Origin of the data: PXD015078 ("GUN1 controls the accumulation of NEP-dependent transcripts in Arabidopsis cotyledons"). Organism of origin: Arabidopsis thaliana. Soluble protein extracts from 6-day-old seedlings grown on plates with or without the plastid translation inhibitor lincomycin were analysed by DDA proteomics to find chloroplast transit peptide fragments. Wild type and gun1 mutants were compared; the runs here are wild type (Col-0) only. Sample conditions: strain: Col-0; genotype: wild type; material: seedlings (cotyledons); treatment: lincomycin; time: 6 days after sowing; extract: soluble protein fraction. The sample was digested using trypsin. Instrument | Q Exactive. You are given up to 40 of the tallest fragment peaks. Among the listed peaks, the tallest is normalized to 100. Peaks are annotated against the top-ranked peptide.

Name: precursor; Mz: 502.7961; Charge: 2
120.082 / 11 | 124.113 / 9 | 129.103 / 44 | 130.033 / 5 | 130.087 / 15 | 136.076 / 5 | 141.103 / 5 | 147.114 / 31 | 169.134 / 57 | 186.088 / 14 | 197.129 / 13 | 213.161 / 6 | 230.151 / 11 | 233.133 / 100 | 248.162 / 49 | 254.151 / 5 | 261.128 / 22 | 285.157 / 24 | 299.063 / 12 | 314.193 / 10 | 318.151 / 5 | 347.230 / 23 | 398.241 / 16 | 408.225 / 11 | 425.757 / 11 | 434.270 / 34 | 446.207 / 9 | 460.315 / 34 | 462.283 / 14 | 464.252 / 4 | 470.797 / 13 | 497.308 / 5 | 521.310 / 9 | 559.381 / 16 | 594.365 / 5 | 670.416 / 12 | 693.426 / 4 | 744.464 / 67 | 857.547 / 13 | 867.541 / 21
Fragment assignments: 129.103 y1-H2O, 130.087 y1-NH3, 147.114 y1, 186.088 int. GQ, 197.129 b2-CH4SO, 213.161 int. VL, 230.151 y2-H2O, 233.133 a2, 248.162 y2, 254.151 b3-CH4SO, 261.128 b2, 285.157 int. GQV, 318.151 b3, 347.230 y3, 398.241 int. LGQV, 446.207 b4, 460.315 y4, 470.797 p-CH4SO 2+, 559.381 y5, 594.365 b6-CH4SO, 670.416 y6-NH3, 744.464 y7, 857.547 y8
Peptide matches:
1. M[+15.9949]LGQVLVTK: 99%
Modifications: oxidation on M1; Chemical formula: C44H81N11O13S; Measured neutral mass: 1003.578 Da; Residues whose order the peaks leave open: none